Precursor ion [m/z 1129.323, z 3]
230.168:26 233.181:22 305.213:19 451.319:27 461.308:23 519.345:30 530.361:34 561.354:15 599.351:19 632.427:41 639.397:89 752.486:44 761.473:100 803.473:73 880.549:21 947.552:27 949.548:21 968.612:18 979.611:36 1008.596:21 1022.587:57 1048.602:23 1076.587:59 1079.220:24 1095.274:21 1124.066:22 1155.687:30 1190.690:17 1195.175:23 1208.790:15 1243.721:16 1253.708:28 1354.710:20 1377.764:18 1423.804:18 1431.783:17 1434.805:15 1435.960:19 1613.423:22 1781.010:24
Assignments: 451.32 is y1 | 639.40 is y3 | 752.49 is y4 | 880.55 is y5 | 979.61 is y6 | 1243.72 is y8 | 1781.01 is y13 | 1155.69 is y15^2 | 1377.76 is y18^2 | 519.35 is b2 | 632.43 is b3 | 761.47 is b4 | 947.55 is b5 | 1076.59 is b6 | 803.47 is b8^2 | 1022.59 is b12^2 | 1253.71 is b16^2 | 949.55 is b11-H2O^2 | 1195.18 is b15-H2O^2 | 1048.60 is a6 | 530.36 is internal PK(+304.21) | 305.21 is whole tag
Ranking:
#1 (+304.21)-TILEWEPK(+304.21)PVNQVYTVQISTK(+304.21), 0.99
Molecular formula: C138[13C]21H256N30[15N]6O43 | Intensity explained: 70% | Bond coverage: 13 of 20 | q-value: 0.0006 | Protein's organism: Homo sapiens | Measured neutral mass: 3384.947 Da | Residues whose order the peaks leave open: T1-I2, P7-K8, P9-Q12, Y14-T15, S19-T20

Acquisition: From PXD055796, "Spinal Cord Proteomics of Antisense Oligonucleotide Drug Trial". Sample organism: Homo sapiens. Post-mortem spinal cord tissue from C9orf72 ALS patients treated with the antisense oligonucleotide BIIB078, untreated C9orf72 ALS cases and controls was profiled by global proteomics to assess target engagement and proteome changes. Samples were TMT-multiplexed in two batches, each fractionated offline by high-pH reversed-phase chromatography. Digested with trypsin. Note that the data were acquired on Orbitrap Astral with HCD fragmentation.